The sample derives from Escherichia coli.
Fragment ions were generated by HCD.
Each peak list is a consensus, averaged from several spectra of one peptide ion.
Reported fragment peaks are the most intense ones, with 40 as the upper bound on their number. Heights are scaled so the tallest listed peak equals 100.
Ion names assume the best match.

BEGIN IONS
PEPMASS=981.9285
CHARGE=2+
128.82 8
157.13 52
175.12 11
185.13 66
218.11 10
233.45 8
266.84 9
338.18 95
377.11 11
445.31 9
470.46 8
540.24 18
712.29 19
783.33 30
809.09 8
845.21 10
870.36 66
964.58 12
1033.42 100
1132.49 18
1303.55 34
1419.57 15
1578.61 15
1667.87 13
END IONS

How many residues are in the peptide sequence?
Residues: 18.

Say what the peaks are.
y9 at 1033.42, y2 at 338.18, b2 at 185.13, y8 at 870.36, a2 at 157.13, y12 at 1303.55, y7 at 783.33, y6 at 712.29, y10 at 1132.49, y4 at 540.24, y14 at 1578.61, y1 at 175.12, internal-TC(+57.02)D at 377.11

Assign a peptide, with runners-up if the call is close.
{"AIVTC(+57.02)DGNVYSAGDSDYR": "99%"}

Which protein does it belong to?
Glutaminase 1 (glsA1, P77454), residues 44 to 61.

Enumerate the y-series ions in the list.
y1, y2, y4, y6, y7, y8, y9, y10, y12 and y14.